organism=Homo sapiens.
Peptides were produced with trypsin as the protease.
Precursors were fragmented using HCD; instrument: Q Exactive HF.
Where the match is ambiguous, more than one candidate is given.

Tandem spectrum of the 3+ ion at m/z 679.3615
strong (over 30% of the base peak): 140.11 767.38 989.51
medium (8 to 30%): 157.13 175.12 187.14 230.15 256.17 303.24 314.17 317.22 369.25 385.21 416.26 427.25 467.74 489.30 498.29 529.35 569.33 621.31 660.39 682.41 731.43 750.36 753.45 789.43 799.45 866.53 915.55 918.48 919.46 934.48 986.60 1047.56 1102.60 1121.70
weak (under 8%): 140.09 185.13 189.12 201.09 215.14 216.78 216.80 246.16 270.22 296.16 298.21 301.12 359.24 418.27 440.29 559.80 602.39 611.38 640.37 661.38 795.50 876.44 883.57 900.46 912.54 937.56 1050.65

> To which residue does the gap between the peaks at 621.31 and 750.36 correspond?
Delta = 129.05; match: glutamate (E) (residue mass 129.04).

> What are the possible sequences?
HQNLQEK[+56.0262]LAEEMLGLAR, 0.90

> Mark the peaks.
- y1, 175.12
- y2, 246.16
- internal-LAE-H2O, 296.16
- internal-LAE, 314.17
- y3, 359.24
- internal-K[+56.0262]LA, 369.25
- y4, 416.26
- internal-EK[+56.0262]L, 427.25
- b7 2+, 467.74
- internal-EK[+56.0262]LA, 498.29
- y5, 529.35
- b9 2+, 559.80
- b5, 621.31
- y6, 660.39
- b6, 750.36
- y7, 789.43
- y8-H2O, 900.46
- y8, 918.48
- b7, 934.48
- y9, 989.51
- b8, 1047.56
- y10, 1102.60

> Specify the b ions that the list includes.
b5, b6, b7, b8 and b9.

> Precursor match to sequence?
Since the calculated m/z is 679.3580, the error works out to +5.2 ppm.

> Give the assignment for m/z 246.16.
The peak at m/z 246.16 comes from y2, that is, the last 2 residues (AR), charge 1+.